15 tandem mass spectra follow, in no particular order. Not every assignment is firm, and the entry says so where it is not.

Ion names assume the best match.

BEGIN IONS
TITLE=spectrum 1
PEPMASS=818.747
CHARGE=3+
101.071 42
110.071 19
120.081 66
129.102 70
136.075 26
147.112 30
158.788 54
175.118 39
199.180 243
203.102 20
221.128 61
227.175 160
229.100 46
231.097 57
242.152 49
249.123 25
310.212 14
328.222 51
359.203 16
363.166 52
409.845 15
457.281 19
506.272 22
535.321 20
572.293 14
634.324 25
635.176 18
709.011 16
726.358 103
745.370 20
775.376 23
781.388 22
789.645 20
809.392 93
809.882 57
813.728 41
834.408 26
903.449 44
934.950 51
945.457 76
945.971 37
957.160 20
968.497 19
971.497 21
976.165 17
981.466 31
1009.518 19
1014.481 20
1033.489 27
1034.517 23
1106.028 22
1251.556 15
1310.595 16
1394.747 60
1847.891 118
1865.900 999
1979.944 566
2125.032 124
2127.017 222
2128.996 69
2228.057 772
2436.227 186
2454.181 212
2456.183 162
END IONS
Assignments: imm. F (120.081), y1-H2O (129.102), imm. Y (136.075), y1 (147.112), a2 (199.180), int TF-CO (221.128), b2 (227.175), int TF (249.123), b3-H2O (310.212), b3 (328.222), int TFN (363.166), b4-H2O (457.281), y13^2 (834.408), y7 (903.449), y16-H2O^2 (981.466), y8-H2O (1014.481), y18-NH3^2 (1106.028), y15-H2O (1847.891), y15 (1865.900), y16 (1979.944), y17 (2127.017), y18 (2228.057)
Top hit: LLTFNPTYC(+57.02)ALKELNDEERK - 90%
Monoisotopic mass: 2453.2261 Da | Organism: Homo sapiens

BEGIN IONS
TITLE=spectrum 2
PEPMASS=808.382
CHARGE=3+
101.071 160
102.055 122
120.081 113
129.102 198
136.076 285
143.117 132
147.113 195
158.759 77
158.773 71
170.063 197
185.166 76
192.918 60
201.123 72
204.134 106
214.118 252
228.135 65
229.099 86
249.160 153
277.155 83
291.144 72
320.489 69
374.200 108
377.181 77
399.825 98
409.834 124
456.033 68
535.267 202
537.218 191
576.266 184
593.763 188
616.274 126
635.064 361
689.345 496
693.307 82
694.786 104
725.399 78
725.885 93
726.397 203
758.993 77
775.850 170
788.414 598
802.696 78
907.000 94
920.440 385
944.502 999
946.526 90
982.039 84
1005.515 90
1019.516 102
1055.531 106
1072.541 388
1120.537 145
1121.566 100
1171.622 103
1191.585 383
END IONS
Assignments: imm. Q (101.071), imm. E (102.055), y1-H2O (129.102), imm. Y (136.076), y1 (147.113), y2 (204.134), b2 (214.118), b3 (377.181), y5 (576.266), y6 (689.345), y7 (788.414), y9 (944.502), y10-NH3 (1055.531), y11 (1171.622)
Top hit: VNYWNSNMNEVQGVVIDQEGK - 90%
Monoisotopic mass: 2422.1223 Da | Organism: Homo sapiens

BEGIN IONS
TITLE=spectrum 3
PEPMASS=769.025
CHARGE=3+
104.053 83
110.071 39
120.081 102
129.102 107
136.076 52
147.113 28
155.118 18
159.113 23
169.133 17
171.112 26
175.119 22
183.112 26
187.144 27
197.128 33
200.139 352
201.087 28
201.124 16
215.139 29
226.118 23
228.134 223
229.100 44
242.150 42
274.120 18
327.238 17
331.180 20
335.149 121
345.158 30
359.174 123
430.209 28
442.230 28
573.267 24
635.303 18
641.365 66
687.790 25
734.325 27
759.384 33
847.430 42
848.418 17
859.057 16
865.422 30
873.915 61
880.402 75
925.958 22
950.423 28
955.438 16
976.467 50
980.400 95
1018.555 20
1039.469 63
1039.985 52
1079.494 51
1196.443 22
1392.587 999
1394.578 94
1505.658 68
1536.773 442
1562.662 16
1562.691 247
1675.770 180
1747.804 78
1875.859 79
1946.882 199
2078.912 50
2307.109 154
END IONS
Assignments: imm. M (104.053), imm. H (110.071), imm. Y (136.076), int PV-CO (169.133), int LG (171.112), y1 (175.119), int VT-H2O (183.112), int PV (197.128), a2 (200.139), int AE (201.087), int VT (201.124), b2 (228.134), int ALG (242.150), a3 (331.180), y2 (335.149), b3 (359.174), b4 (430.209), y11-H2O^2 (687.790), y15^2 (873.915), y7 (980.400), y18^2 (1039.469), y11 (1392.587), y12 (1505.658), y13 (1562.691), y14 (1675.770), y16 (1875.859), y17 (1946.882)
Top hit: NLMAEALGIPVTDHTYEDC(+57.02)R - 99%
Monoisotopic mass: 2304.0515 Da | Organism: Homo sapiens

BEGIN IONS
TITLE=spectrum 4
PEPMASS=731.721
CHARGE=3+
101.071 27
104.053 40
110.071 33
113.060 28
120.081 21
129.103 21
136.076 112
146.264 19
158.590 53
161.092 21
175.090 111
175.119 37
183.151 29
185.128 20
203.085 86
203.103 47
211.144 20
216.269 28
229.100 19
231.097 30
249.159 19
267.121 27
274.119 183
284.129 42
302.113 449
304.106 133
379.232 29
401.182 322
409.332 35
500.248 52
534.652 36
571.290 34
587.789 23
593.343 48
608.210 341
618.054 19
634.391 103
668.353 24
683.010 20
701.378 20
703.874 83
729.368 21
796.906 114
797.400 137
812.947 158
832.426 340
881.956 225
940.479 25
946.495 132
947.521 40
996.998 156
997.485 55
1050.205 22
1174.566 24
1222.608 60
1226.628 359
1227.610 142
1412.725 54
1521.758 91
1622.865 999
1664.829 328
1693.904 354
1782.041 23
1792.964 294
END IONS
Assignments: imm. Q (101.071), imm. F (120.081), y1 (175.119), int PI-CO (183.151), int PI (211.144), a2 (274.119), b2 (302.113), b3 (401.182), b4 (500.248), b5 (571.290), y6 (701.378), y11 (1226.628), y13 (1412.725), y15 (1622.865), y16 (1693.904), y17 (1792.964)
Top hit: DWVVAPISVPENGKGPFPQR - 90%
Monoisotopic mass: 2192.1378 Da | Organism: Homo sapiens

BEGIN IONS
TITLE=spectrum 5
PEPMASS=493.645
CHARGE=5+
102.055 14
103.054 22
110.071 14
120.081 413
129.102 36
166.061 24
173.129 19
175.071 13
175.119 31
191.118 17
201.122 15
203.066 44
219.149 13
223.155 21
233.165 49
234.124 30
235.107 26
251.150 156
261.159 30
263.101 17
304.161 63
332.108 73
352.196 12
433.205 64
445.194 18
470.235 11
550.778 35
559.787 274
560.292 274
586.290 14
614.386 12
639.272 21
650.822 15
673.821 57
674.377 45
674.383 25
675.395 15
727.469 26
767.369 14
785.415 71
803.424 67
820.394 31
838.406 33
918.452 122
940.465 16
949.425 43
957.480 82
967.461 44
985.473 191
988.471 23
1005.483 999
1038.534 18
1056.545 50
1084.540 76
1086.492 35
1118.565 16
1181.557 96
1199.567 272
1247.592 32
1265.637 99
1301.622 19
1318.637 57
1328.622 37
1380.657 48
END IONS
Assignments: imm. E (102.055), imm. H (110.071), imm. F (120.081), y1-H2O (129.102), int HI-CO (223.155), int HI (251.150), b11-H2O^2 (550.778), b11^2 (559.787), b11^2 iso1 (560.292), b10 (1005.483), b11 (1118.565), b12 (1265.637)
Top hit: KGHIENPGDGLFAPLPTYSYC(+57.02)K - 60% or anything else - 40%

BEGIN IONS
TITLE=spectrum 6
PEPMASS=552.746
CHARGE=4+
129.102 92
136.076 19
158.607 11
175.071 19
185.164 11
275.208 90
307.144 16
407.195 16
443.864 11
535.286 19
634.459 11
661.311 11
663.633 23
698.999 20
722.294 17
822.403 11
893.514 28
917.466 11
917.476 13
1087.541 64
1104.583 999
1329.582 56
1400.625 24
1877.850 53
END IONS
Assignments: imm. Y (136.076), a2 (175.071), y10^3 (443.864), y10 (1329.582), y11 (1400.625), y15 (1877.850)
Top hit: DSQGEYKAPQC(+57.02)IHMDC(+57.02)LR - 60% or anything else - 40%

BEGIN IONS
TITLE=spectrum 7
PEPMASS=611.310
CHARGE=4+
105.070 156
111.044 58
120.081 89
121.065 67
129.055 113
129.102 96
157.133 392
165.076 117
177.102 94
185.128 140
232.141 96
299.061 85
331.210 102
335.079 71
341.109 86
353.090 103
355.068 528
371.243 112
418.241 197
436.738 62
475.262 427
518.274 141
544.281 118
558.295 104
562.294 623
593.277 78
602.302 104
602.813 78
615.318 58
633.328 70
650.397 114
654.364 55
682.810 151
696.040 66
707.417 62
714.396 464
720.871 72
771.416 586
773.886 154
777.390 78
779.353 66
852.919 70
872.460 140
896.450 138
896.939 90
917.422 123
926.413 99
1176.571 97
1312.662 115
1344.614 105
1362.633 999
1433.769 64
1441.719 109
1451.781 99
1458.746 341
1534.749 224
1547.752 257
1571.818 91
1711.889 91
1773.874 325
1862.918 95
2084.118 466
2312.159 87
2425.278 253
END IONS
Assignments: y2 (232.141), y3 (331.210), b4-H2O (341.109), y4 (418.241), y10-H2O^2 (436.738), y5 (475.262), y6-H2O (544.281), y6 (562.294), y7-H2O (615.318), y7 (633.328), y9 (777.390), y10-H2O (872.460), b18-H2O^2 (896.450), b18-NH3^2 (896.939), b15-H2O (1534.749), b19-H2O (1862.918), y21 (2084.118)
Top hit: EGGDPEEKGVDRLLGLGSASGSVGR - 90%
Monoisotopic mass: 2441.2146 Da | Organism: Homo sapiens

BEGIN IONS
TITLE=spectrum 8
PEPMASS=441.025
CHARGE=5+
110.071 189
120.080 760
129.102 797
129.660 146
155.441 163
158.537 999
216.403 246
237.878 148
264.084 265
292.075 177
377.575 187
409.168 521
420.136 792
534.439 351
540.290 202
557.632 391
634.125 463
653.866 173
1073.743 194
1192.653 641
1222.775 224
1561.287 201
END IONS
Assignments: imm. H (110.071), imm. F (120.080), y1-H2O (129.102), a2 (264.084), b2 (292.075), b3 (420.136), y9^2 (540.290), y10 (1192.653)
Top hit: C(+57.02)MQLTDFILKFPHSAHQK - 60% or anything else - 40%

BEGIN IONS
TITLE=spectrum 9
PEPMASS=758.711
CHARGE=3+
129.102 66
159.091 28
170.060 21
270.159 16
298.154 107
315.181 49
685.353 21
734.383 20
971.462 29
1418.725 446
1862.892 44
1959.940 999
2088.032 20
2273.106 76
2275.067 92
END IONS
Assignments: y1-H2O (129.102), imm. W (159.091), b2-NH3 (298.154), b2 (315.181), b12^2 (685.353), y19-H2O^2 (971.462), y18 (1862.892), y19 (1959.940), y20 (2088.032)
Top hit: WKPPQGTDSIKMENGQSTAAK - 60% or anything else - 40%

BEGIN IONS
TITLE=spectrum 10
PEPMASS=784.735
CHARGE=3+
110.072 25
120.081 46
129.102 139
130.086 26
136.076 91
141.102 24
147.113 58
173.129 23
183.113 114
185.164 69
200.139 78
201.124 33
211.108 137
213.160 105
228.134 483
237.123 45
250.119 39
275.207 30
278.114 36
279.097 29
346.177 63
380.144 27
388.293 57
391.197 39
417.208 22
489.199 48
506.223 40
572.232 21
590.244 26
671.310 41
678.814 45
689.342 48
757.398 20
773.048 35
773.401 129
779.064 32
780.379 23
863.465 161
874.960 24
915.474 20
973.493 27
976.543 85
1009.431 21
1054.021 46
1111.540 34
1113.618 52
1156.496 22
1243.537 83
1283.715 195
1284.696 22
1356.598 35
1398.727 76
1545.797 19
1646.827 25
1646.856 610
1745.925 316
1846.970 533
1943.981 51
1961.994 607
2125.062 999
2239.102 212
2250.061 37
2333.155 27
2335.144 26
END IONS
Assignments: imm. H (110.072), imm. F (120.081), y1-H2O (129.102), y1-NH3 (130.086), imm. Y (136.076), y1 (147.113), int TV-CO (173.129), int TV-H2O (183.113), a2 (200.139), int TV (201.124), b2-NH3 (211.108), b2 (228.134), int NY-CO (250.119), y2 (275.207), int NY (278.114), int YD (279.097), int YDT (380.144), y3 (388.293), b3 (391.197), b4-NH3 (489.199), b4 (506.223), b5-NH3 (590.244), y13^2 (773.401), prec-NH3^3 (779.064), b14-NH3^2 (780.379), y7 (863.465), y16-NH3^2 (915.474), y8 (976.543), y18-H2O^2 (1054.021), y19-NH3^2 (1111.540), y9 (1113.618), y11 (1283.715), y13 (1545.797), y14 (1646.856), y15 (1745.925), y16 (1846.970), y17-H2O (1943.981), y17 (1961.994), y18 (2125.062), y19 (2239.102)
Top hit: LNYDTVTFDGLHISLC(+57.02)DLKK - 99%
Monoisotopic mass: 2351.1831 Da | Organism: Homo sapiens

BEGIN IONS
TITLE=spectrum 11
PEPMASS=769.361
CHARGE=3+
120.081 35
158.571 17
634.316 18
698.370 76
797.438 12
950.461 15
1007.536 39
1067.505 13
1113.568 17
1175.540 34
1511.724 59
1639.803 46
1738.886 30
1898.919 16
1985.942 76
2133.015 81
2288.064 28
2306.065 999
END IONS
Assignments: imm. F (120.081), y8 (1007.536), y12 (1511.724), y13 (1639.803), y14 (1738.886), y15 (1898.919), y16 (1985.942), y17 (2133.015), prec (2306.065)
Top hit: (+42.01)-MFSC(+57.02)VKPYEDQNYSALRR - 90%
Monoisotopic mass: 2305.0620 Da | Organism: Homo sapiens

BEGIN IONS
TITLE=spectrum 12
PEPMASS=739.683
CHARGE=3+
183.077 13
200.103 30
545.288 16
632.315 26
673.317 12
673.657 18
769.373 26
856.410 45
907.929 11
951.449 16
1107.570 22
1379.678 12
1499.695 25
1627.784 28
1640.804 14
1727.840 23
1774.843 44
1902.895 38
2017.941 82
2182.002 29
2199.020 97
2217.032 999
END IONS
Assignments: b14^2 (673.317), y18^2 (907.929), y19^2 (951.449), y16 (1640.804), y17 (1727.840), prec (2217.032)
Top hit: SDLSSSSGSLSLSHGSSSLEHR - 60% or anything else - 40%

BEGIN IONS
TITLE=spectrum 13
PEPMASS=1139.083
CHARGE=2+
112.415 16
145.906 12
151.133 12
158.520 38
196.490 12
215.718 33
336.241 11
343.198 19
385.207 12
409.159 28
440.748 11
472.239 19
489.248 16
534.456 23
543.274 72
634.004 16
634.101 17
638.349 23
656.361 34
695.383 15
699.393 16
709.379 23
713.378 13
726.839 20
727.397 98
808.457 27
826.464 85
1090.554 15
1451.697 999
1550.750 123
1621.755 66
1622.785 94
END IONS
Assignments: int TGIA (343.198), b4 (385.207), y4 (489.248), b6 (543.274), b7-H2O (638.349), b7 (656.361), b8-H2O (709.379), b8 (727.397), b9-H2O (808.457), b9 (826.464), y13 (1451.697), y14 (1550.750)
Top hit: ALAETGIAVPSYYNPAAVNPMK - 90%
Monoisotopic mass: 2276.1511 Da | Organism: Homo sapiens

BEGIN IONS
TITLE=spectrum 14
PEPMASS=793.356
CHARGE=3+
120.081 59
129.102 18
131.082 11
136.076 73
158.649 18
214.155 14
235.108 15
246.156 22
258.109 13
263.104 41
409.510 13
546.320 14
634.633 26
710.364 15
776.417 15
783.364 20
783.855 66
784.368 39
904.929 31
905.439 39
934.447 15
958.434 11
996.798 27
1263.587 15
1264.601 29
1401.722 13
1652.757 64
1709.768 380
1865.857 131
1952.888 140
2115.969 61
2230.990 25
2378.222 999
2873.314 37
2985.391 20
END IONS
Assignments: imm. F (120.081), imm. Y (136.076), a2 (235.108), b2 (263.104), y4 (546.320), y14^2 (783.364), y17^2 (904.929), y15 (1652.757), y16 (1709.768), y18 (1865.857), y19 (1952.888), y20 (2115.969), y21 (2230.990)
Top hit: FDYSGVGSSDGNSEESTLGKWR - 90%
Monoisotopic mass: 2377.0458 Da | Organism: Homo sapiens

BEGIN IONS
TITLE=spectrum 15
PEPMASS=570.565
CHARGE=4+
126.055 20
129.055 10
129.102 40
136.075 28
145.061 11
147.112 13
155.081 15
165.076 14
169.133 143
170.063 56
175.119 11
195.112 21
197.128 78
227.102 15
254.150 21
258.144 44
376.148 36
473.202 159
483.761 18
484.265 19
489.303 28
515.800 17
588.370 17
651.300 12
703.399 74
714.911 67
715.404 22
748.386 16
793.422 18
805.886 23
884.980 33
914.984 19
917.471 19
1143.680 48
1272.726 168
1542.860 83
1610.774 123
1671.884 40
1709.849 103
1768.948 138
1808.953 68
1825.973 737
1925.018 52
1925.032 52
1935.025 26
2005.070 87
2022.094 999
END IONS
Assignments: b2 (145.061), int GP (155.081), int PV-CO (169.133), y1 (175.119), int PV (197.128), int PE (227.102), int PVG (254.150), b3 (258.144), y8^2 (515.800), y12^2 (714.911), y15^2 (884.980), y9 (1143.680), y10 (1272.726), y13 (1542.860), y14 (1671.884), y15 (1768.948), y16-NH3 (1808.953), y16 (1825.973), y17 (1925.032), y18-NH3 (2005.070), y18 (2022.094)
Top hit: SGLPVGPENGVELSKEELIRR - 99%
Monoisotopic mass: 2278.2281 Da | Organism: Homo sapiens

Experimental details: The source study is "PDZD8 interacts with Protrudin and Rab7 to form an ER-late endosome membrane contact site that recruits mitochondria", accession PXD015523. The sample was prepared from Homo sapiens. The study identifies interaction partners of the ER protein PDZD8 and of Protrudin (ZFYVE27) to characterise an ER–late endosome membrane contact site. Endogenous proteins were immunoprecipitated from crosslinked HCT116 cells with anti-PDZD8 or anti-Protrudin antibodies, or without antibody as control, in three biological replicates each, and analysed by label-free mass spectrometry. Proteolytic enzyme: trypsin. The instrument in this experiment was Q Exactive Plus. Where isotope peaks gave a fragment's charge, it was converted to its singly charged m/z.